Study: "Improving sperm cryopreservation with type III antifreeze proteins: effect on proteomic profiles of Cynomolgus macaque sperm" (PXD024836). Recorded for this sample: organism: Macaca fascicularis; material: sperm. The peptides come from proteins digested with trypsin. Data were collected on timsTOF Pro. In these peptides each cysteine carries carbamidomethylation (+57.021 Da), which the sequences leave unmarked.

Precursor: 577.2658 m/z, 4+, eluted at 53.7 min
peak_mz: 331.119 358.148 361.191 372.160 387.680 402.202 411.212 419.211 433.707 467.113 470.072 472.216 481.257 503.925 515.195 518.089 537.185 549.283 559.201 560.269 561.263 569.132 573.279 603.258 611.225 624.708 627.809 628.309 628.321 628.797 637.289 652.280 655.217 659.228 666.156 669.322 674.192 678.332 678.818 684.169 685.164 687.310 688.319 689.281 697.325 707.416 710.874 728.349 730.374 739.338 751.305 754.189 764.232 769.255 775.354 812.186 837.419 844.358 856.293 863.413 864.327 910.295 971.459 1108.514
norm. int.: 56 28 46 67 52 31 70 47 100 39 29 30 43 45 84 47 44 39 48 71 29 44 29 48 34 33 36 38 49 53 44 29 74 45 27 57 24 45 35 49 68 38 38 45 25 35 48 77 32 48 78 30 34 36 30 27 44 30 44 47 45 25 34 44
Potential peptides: {"LREEAEHLFETLSDQM[Oxidation]WR": "60%"}
Ions assigned: 627.809 is b10^2, 628.309 is b10^2 iso1, 669.322 is b11-H2O^2, 678.332 is b11^2, 728.349 is b6, 751.305 is y5